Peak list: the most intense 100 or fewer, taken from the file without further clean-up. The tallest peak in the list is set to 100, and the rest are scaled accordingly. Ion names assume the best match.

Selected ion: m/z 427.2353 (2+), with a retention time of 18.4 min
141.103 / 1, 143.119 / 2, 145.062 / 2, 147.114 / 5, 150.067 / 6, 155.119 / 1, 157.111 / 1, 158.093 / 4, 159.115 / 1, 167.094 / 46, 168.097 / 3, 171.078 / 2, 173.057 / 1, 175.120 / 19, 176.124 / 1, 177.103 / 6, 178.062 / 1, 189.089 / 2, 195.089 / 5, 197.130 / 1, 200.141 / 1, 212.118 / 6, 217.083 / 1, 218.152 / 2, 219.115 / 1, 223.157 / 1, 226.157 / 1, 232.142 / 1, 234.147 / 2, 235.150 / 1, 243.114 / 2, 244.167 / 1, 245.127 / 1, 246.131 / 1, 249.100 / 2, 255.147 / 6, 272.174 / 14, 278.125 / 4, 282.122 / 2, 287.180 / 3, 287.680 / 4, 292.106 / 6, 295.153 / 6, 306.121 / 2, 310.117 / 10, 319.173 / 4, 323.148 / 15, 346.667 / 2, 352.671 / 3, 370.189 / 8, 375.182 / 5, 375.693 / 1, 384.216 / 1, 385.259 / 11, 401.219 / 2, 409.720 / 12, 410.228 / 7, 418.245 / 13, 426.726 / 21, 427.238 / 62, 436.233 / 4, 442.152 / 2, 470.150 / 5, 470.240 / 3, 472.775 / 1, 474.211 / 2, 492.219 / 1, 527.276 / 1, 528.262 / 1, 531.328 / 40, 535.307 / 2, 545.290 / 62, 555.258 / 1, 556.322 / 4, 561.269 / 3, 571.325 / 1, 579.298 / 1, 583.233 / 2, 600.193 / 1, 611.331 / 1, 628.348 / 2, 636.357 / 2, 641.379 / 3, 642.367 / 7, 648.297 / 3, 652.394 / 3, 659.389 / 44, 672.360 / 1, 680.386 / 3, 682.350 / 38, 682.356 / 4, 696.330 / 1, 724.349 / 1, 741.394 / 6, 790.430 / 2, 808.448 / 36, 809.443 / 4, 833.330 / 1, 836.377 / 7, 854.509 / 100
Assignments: 157.11 [y1-18] | 158.09 [y1-17] | 167.09 [a1] | 168.10 [a1+i] | 175.12 [y1] | 176.12 [y1+i] | 245.13 [y2-17] | 295.15 [a2] | 306.12 [b2-17] | 319.17 [y3] | 323.15 [b2] | 401.22 [y4-17] | 418.25 [y4] | 427.24 [parent^2] | 436.23 [b3] | 531.33 [y5] | 535.31 [b4] | 641.38 [y6-18] | 642.37 [y6-17] | 659.39 [y6]
Shortlist:
1) H[Carbamidomethyl]QIVGSR - 0.55
2) [Carbamidomethyl]-HQIVGSR - 0.35
Localization is not certain.
Protein match: Basement membrane-specific heparan sulfate proteoglycan core protein (HSPG2, P98160)
Location: 2578-2584

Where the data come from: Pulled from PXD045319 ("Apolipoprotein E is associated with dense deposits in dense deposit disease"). Origin (species): Homo sapiens. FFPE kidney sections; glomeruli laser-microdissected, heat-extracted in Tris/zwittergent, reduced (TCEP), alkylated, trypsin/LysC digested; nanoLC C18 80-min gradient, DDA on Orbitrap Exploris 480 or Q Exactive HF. The sample: material: laser-microdissected glomeruli (FFPE kidney biopsy); clinical group: C3 glomerulonephritis. Enzyme used for proteolysis: trypsin.